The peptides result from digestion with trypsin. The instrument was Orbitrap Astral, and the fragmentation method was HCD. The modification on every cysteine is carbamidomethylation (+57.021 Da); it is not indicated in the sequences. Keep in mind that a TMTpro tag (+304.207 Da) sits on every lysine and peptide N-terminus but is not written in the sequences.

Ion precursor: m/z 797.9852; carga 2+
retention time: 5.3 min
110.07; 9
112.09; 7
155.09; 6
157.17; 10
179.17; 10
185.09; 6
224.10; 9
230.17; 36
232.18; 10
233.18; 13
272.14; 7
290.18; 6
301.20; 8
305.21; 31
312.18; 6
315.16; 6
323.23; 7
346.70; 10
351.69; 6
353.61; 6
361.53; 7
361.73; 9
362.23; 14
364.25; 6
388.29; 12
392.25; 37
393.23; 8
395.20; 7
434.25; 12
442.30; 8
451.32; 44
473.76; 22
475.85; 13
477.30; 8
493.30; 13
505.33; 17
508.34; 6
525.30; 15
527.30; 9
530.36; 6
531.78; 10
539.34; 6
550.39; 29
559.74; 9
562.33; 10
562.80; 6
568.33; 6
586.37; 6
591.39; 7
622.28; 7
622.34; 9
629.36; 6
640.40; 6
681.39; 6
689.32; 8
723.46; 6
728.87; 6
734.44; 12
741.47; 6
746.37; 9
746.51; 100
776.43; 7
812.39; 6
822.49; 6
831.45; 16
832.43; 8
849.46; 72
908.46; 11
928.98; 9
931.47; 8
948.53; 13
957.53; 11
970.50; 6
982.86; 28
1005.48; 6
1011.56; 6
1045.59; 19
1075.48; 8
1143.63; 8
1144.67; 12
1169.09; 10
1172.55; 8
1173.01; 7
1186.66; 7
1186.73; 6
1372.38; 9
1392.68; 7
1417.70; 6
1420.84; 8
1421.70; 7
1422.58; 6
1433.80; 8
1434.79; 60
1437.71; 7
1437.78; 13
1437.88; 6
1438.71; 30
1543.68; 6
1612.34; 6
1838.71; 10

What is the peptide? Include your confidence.
SLTQDPVVK
Certainty: secure, 99%

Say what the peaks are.
  305.21 cleaved tag
  364.25 a1
  392.25 b1
  451.32 y1
  505.33 b2
  550.39 y2
  734.44 b4
  746.51 y4
  831.45 b5-H2O
  832.43 b5-NH3
  849.46 b5
  1045.59 b7

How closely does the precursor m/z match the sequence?
Error in ppm: -1.8 (calculated m/z 797.9866).

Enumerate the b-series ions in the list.
b1, b2, b4, b5 and b7.